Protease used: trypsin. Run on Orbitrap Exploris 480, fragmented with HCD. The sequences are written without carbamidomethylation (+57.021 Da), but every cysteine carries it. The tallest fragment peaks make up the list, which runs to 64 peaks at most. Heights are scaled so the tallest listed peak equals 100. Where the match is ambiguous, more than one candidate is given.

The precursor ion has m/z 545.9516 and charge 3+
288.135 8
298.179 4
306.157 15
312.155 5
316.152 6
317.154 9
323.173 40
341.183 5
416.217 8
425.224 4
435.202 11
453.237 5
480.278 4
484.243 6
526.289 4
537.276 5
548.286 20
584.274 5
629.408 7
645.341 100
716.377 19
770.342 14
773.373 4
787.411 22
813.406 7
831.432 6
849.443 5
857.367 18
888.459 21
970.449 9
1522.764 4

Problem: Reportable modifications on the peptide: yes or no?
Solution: None to report.

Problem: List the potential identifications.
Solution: ASFLDTLTAAPIEMR (0.99)

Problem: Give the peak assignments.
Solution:
m/z 288.135: b3-18
m/z 306.157: y2
m/z 323.173: y5(2+)
m/z 341.183: internal TAAP
m/z 435.202: y3
m/z 548.286: y4
m/z 645.341: y5
m/z 716.377: y6
m/z 787.411: y7
m/z 831.432: b8-18
m/z 849.443: b8
m/z 888.459: y8

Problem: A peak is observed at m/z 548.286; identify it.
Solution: m/z 548.286: y4, the last 4 residues (IEMR), charge 1+.